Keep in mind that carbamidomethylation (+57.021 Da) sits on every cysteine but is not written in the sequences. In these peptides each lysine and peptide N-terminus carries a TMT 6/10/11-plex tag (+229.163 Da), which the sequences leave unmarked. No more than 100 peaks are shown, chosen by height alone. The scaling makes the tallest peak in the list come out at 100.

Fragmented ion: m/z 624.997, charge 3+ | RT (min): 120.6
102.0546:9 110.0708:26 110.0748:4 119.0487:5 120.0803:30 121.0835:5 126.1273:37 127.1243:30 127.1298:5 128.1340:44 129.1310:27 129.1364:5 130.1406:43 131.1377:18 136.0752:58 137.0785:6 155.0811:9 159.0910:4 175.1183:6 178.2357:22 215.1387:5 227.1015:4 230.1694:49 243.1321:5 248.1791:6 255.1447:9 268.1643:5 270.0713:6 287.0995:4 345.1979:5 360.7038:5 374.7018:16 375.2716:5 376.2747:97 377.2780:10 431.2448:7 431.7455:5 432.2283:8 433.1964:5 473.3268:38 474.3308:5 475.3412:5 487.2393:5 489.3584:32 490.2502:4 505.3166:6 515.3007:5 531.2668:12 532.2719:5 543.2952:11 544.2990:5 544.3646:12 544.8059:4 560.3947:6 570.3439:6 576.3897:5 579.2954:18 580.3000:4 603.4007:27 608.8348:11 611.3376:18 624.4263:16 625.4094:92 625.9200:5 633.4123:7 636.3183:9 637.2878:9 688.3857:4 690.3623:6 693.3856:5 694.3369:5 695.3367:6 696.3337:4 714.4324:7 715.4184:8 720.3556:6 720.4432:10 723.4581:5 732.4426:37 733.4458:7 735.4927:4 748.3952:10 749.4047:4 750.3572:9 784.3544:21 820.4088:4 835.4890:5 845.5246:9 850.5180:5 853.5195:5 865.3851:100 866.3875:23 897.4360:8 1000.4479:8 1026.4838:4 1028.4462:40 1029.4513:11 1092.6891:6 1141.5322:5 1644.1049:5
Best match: DSFGNDYIENLK [99%]
Mods: only the fixed ones | Calculated monoisotopic mass: 1871.9671 Da | Intensity explained: 60% | Cleavages seen: 11 of 11 | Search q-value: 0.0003 | Measured neutral mass: 1871.969 Da | Stretches of unproven order: none
Labelled peaks: b6 = 865.3851; y1 = 376.2747; immonium Y = 136.0752; intact tag = 230.1694; reporter = 128.1340; reporter = 130.1406; b7 = 1028.4462; reporter = 126.1273; y4 = 732.4426; y2 = 489.3584; immonium F = 120.0803; reporter = 127.1243; y3 = 603.4007; reporter = 129.1310; b6 M+1 = 866.3875; b3 = 579.2954; reporter = 131.1377; b7 M+1 = 1029.4513; y1 M+1 = 377.2780; y5 = 845.5246; b4 = 636.3183; b5 = 750.3572; immonium E = 102.0546; b2 = 432.2283; y4-NH3 = 715.4184; a7 = 1000.4479; y4 M+1 = 733.4458; y4-H2O = 714.4324; immonium Y M+1 = 137.0785; reporter = 129.1364; reporter = 127.1298; b1 = 345.1979; immonium F M+1 = 121.0835; internal-IE = 243.1321; b8 = 1141.5322; internal-IE-CO = 215.1387; internal-GND = 287.0995; b3 M+1 = 580.3000

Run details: The biological source of the sample is Felis catus. Experimental condition: material: kidney cortex. Protease used: trypsin. Note that the instrument was Orbitrap Fusion Lumos.